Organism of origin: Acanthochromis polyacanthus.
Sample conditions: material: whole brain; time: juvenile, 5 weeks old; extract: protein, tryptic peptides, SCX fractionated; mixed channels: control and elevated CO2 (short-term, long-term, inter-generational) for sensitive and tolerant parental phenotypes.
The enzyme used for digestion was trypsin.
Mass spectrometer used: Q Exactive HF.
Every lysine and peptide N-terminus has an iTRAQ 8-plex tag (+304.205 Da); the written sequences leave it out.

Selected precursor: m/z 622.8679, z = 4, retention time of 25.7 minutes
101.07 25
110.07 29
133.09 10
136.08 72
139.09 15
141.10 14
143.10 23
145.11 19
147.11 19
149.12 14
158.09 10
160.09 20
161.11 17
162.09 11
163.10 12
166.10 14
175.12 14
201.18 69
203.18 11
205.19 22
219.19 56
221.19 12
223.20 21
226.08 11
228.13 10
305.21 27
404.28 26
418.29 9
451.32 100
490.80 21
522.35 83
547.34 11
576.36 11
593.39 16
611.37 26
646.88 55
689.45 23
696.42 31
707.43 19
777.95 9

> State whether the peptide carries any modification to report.
Nope.

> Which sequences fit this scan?
VATLPGHIQAVYVQNAAK
P(correct): 0.99

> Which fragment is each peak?
101.07 (immonium Q); 110.07 (immonium H); 136.08 (immonium Y); 228.13 (internal VQ); 305.21 (intact tag); 404.28 (b1); 451.32 (y1); 490.80 (b7^2); 522.35 (y2); 547.34 (b8^2); 576.36 (b3); 593.39 (y3); 611.37 (b9^2); 646.88 (b10^2); 689.45 (b4); 696.42 (b11^2); 707.43 (y4); 777.95 (b12^2)

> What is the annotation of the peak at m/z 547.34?
The signal at m/z 547.34 is annotated b8^2: the first 8 residues (VATLPGHI), charge 2+.

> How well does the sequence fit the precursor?
Referenced to the computed m/z of 622.8679, the error is +0.1 ppm.

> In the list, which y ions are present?
y1, y2, y3 and y4.

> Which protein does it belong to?
Adaptor related protein complex 3 subunit delta 1 (A0A3Q1I2F4), residues 508 to 525; it is shared, with other genes numbering 1.